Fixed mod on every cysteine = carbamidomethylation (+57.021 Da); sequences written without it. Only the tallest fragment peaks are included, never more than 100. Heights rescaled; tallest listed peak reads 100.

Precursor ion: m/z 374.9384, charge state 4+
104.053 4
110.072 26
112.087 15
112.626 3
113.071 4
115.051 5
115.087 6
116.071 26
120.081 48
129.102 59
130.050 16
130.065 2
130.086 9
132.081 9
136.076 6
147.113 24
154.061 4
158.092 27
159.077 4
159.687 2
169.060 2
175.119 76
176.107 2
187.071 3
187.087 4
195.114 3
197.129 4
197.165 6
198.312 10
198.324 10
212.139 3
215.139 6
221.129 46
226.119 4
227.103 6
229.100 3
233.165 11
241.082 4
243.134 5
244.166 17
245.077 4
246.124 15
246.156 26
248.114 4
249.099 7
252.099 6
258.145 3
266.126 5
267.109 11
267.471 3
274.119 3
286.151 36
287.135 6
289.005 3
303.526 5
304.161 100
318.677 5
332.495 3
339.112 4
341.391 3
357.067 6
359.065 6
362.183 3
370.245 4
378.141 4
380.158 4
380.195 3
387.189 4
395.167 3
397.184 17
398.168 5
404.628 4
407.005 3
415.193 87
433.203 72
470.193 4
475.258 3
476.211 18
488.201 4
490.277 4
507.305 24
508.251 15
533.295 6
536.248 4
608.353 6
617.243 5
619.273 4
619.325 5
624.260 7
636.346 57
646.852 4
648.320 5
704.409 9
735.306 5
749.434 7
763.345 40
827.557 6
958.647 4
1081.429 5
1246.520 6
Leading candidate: KIQHEIEDAEER
P(correct): 0.99
Monoisotopic mass: 1495.7267 Da | Precursor error: -1.5 ppm | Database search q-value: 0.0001
Labelled peaks:
110.072 imm H
112.087 imm R-NH3
158.092 y1-NH3
159.077 DA-CO internal
175.119 y1
187.071 DA internal
215.139 EI-CO internal
243.134 EI internal
245.077 ED internal
249.099 HE-H2O internal
266.126 QH internal
267.109 HE internal
286.151 y2-H2O
287.135 y2-NH3
304.161 y2
318.677 b5++
362.183 HEI-H2O internal
370.245 b3
380.195 HEI internal
395.167 QHE internal
415.193 y3-H2O
433.203 y3
490.277 b4-NH3
507.305 b4
508.251 IQHE internal
608.353 a5
619.273 y5
619.325 b5-NH3
636.346 b5
749.434 b6

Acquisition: The specimen is from Schistosoma mansoni. Digested with trypsin.